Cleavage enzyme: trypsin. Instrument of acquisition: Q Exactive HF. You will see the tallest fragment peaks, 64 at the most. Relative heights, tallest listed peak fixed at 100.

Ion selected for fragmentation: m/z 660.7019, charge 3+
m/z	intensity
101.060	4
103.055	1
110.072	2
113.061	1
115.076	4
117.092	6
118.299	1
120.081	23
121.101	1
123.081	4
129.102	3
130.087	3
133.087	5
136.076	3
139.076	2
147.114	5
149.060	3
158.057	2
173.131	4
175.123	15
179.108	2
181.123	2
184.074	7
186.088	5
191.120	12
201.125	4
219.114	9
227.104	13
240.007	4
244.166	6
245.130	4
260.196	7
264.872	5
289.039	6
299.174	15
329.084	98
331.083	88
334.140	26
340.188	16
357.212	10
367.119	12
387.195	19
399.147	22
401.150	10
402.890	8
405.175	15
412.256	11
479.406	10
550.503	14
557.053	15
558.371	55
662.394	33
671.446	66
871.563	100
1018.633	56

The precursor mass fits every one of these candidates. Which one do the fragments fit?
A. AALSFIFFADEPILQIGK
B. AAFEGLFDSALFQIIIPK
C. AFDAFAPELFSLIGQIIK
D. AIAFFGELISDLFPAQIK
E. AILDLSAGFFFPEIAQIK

Answer: C

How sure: high
Interpreted peaks: {"immonium F": 120.081, "y1-H2O": 129.102, "y1-NH3": 130.087, "y1": 147.114, "internal-GQ": 186.088, "a2": 191.120, "internal-SL": 201.125, "b2": 219.114, "internal-PE": 227.104, "y2": 260.196, "internal-IGQ": 299.174, "b3": 334.140, "internal-PEL": 340.188, "b4": 405.175, "internal-LIGQ": 412.256, "y6": 671.446, "y8": 871.563, "y9": 1018.633}